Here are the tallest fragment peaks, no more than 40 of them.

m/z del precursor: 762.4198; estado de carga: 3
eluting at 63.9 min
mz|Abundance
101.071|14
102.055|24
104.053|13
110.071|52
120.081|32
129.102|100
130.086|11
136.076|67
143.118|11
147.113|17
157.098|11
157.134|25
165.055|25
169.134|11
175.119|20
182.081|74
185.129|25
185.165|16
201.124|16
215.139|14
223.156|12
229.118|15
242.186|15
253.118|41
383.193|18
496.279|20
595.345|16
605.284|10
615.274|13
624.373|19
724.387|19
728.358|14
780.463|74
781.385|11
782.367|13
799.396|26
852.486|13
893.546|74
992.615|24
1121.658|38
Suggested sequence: GVLKPGVELVEPTSGNTGIALAY
Confidence in the match: 0.90
Modified residues: none; Chemical formula: C103H169N25O33; Calculated monoisotopic mass: 2284.2315 Da; Backbone bonds with an ion: 7 of 22
Peaks accounted for:
- 182.081: y1
- 253.118: y2
- 157.098: b2
- 780.463: b8
- 893.546: b9
- 992.615: b10
- 1121.658: b11
- 129.102: a2
- 242.186: a3
- 157.134: internal IA-28
- 185.129: internal IA
- 201.124: internal VE-28
- 229.118: internal VE
- 383.193: internal PGVE
- 496.279: internal PGVEL
- 595.345: internal PGVELV
- 102.055: imm(E)
- 136.076: imm(Y)

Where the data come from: The digesting enzyme was trypsin. Fragmentation was carried out by HCD.